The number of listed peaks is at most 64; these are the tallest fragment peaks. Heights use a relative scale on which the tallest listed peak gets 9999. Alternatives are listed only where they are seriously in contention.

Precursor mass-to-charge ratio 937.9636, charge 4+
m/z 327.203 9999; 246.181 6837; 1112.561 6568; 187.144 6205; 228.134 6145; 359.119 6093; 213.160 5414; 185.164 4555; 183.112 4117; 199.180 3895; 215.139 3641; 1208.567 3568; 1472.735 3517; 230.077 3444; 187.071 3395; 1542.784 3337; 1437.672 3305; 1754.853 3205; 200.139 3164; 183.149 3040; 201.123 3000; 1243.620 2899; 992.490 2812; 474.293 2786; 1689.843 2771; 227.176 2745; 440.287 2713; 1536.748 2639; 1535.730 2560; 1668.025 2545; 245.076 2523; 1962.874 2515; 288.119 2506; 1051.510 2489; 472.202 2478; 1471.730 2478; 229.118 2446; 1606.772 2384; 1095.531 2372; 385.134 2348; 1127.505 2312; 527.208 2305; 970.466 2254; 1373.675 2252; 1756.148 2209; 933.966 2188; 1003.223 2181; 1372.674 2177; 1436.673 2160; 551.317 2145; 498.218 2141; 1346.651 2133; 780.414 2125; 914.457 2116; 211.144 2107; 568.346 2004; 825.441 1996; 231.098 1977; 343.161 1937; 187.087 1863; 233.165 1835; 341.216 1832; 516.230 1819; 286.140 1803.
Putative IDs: {"VLNIQGAETGEVVTLNDEIFAVEVSEHAM[Oxidation]YLDVK": 0.90}
Formula: C165H262N40O57S; Precursor error: -8.0 ppm; Matched intensity: 48%; Backbone bonds with an ion: 14 of 33; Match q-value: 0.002; Taxon: Chlorobaculum tepidum; Precursor neutral mass: 3747.825 Da
Assigned peaks:
- 185.164: a2
- 213.160: b2
- 246.181: y2
- 286.140: internal-GEV
- 288.119: internal-ETG
- 327.203: b3
- 341.216: internal-LNI
- 343.161: internal-LND
- 359.119: internal-NDE
- 440.287: b4
- 472.202: internal-LNDE
- 474.293: y4
- 551.317: b5-NH3
- 568.346: b5
- 825.441: b8
- 933.966: y16 2+
- 992.490: y8
- 1095.531: b11-NH3
- 1112.561: b11
- 1208.567: y10
- 1372.674: y12-CH4SO
- 1373.675: y12-CH4SO isotope
- 1436.673: y12
- 1437.672: y12 isotope
- 1535.730: y13
- 1542.784: y14-CH4SO
- 1606.772: y14
- 1689.843: y15-CH4SO

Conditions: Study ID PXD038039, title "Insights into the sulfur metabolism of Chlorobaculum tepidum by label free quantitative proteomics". Sample from Chlorobaculum tepidum TLS. The sample: material: whole cell lysate; time: 20 hours post incubation. The digestion used trypsin. Frag. method: HCD.